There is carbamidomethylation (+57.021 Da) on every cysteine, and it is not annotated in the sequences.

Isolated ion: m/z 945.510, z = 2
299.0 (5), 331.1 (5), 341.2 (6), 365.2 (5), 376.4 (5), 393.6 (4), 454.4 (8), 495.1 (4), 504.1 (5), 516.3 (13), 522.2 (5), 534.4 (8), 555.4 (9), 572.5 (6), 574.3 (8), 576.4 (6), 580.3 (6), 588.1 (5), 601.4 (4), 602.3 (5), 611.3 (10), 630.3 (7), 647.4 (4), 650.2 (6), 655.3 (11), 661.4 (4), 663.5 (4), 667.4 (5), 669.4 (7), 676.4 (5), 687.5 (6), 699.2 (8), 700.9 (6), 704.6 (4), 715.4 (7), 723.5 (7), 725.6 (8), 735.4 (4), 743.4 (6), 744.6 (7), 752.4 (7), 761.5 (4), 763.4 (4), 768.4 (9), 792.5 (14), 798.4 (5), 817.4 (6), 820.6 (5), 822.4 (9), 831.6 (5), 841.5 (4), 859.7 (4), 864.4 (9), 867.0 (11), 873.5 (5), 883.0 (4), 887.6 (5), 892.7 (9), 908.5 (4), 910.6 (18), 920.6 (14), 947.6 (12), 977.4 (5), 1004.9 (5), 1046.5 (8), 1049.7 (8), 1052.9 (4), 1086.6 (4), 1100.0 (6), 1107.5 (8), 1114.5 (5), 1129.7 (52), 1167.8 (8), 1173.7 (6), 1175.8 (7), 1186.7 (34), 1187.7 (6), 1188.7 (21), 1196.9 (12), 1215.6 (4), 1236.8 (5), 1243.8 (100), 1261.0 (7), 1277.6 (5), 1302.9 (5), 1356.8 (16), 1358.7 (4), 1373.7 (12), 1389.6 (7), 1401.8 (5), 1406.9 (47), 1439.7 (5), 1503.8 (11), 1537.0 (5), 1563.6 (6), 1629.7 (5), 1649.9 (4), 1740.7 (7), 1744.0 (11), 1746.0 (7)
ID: N[Deamidated]GTIFLGGPPLVFAATGEK - 90%
Formula: C88H136N20O26 | Monoisotopic mass: 1888.9935 Da | Explained intensity: 36% | Cleavages seen: 9 of 18 | Neutral mass: 1889.005 Da
Marked peaks:
- y6, 576.4
- y7 +F, 723.5
- y8 +V, 822.4
- y11 +PPL, 1129.7
- y12 +G, 1186.7
- y13 +G, 1243.8
- y14 +L, 1356.8
- y15 +F, 1503.8
- b5, 534.4
- b6 +L, 647.4
- b7 +G, 704.6
- b8 +G, 761.5
- b12, 1167.8
- b18, 1744.0
- b5-H2O, 516.3
- b6-NH3, 630.3
- b7-NH3, 687.5
- b9-NH3, 841.5
- b15-NH3, 1439.7
- a7, 676.4
- y12 13C, 1187.7

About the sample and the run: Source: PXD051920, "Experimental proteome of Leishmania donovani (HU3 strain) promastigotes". Sample from Leishmania donovani. Conditions of this sample: strain: HU3; material: promastigote cells; time: mid-logarithmic growth phase; medium: RPMI with 10% fetal bovine serum and hemin. Proteins were digested with trypsin. Measured on LTQ Orbitrap Velos. Fragment masses are of low resolution, good to about 0.5 m/z.